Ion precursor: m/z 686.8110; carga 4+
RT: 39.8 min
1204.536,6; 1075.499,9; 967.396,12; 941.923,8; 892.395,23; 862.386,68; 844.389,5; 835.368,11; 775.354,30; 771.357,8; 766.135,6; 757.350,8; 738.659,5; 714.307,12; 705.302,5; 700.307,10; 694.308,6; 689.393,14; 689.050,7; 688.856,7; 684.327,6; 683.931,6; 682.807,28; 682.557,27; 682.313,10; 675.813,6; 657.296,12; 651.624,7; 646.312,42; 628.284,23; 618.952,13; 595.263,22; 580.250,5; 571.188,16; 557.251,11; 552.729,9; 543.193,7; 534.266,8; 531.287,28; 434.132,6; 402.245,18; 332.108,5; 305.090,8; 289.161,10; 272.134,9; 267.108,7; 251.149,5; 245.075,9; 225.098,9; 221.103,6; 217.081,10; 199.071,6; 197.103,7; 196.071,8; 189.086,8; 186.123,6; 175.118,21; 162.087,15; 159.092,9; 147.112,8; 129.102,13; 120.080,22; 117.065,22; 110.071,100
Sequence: [+57.0215]-SC[+57.0215]EHPLADHVSHLENVSEDEINR (0.85); or other (0.15)
Modifications: carbamidomethylation on the N-terminus and carbamidomethylation on C2; Elemental formula: C112H174N36O43S; Explained intensity: 80%; Backbone bonds with an ion: 17 of 22; Protein: Histone acetyltransferase KAT2A (KAT2A, Q92830); Position in protein: 149-171; Species: Homo sapiens; Stretches of unproven order: S1-C2, P5-D8, S11-H12
Interpreted peaks:
175.118 y(1)
289.161 y(2)
402.245 y(3)
531.287 y(4)
646.312 y(5)
775.354 y(6)
862.386 y(7)
1075.499 y(9)
1204.536 y(10)
771.357 y(13)^2
305.090 b(2)
434.132 b(3)
571.188 b(4)
967.396 b(8)
552.729 b(9)^2
714.307 b(12)^2
835.368 b(14)^2
557.251 b(14)^3
892.395 b(15)^2
595.263 b(15)^3
941.923 b(16)^2
628.284 b(16)^3
657.296 b(17)^3
700.307 b(18)^3
738.659 b(19)^3
272.134 y(2)-NH3
757.350 y(6)-H2O
705.302 b(12)-H2O^2
117.065 a(1)
543.193 a(4)
682.313 parent-H2O^4
682.557 parent-NH3^4
189.086 int SE-CO
197.103 int SH-CO
199.071 int SE-H2O
217.081 int SE
225.098 int SH
245.075 int ED
251.149 int HL
267.108 int EH
332.108 int SED
534.266 int PLADH
110.071 Imm-H
682.807 parent-NH3^4 isotope

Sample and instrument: Sample origin: Homo sapiens. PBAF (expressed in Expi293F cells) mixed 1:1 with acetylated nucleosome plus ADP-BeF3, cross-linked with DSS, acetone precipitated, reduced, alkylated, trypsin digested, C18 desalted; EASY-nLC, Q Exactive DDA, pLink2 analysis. Sample conditions: strain: Expi293F; material: purified recombinant PBAF complex bound to acetylated nucleosome; treatment: DSS cross-linking with ADP-BeF3. Digestion protease: trypsin. Fragmentation: HCD; instrument: Q Exactive.